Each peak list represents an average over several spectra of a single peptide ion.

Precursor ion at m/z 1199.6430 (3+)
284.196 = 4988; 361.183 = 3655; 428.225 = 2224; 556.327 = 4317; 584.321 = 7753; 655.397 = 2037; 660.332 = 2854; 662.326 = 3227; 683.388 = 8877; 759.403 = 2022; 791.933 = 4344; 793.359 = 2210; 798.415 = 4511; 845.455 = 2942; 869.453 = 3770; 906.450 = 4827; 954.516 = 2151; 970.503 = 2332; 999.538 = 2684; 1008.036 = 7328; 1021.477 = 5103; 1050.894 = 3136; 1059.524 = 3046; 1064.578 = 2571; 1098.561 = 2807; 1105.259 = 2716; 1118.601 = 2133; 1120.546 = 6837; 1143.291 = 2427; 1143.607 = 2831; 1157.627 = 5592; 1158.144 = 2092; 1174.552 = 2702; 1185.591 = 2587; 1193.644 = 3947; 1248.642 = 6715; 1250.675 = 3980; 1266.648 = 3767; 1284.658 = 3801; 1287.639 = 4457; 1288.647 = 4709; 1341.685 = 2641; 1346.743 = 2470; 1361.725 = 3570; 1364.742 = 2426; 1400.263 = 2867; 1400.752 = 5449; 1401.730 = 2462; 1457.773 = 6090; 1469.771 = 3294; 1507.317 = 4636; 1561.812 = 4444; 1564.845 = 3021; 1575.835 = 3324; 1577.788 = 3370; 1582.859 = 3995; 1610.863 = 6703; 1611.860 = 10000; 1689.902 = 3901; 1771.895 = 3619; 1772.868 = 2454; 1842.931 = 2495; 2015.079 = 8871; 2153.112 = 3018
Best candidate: GIIYHVDATQSVGKLPIDLSQLKVDLMSFSGHK, high, 99%
Modified residues: none | Elemental formula: C162H262N42O48S | Monoisotopic mass: 3595.9072 Da | Explained intensity: 65% | Backbone bonds with an ion: 22 of 32 | Source protein: Cysteine desulfurase IscS (iscS, P0A6B7) | Position in protein: 174-206 | Order taken from the database: G1-I3, P16-D18, L19-Q21, S28-F29, S30-K33
Assignments:
ion	m/z
y4+	428.23
y6+	662.33
y7+	793.36
y8+	906.45
y9+	1021.48
y10+	1120.55
y11+	1248.64
y12+	1361.73
y15+	1689.90
y15++	845.46
y18+	2015.08
y18++	1008.04
y19++	1064.58
y25++	1364.74
y26++	1400.26
y27++	1457.77
y28++	1507.32
y29++	1575.84
y30+++	1105.26
b3+	284.20
b5+	584.32
b6+	683.39
b7+	798.42
b8+	869.45
b9+	970.50
b10+	1098.56
b11+	1185.59
b12+	1284.66
b13+	1341.69
b14+	1469.77
b15+	1582.86
b15++	791.93
b18++	954.52
b21++	1118.60
b12-H2O+	1266.65
b15-H2O+	1564.85
a5+	556.33
a6+	655.40
precursor-H2O+++	1193.64
y26++ M+1	1400.75

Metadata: The sample was taken from Escherichia coli. The method of fragmentation was HCD.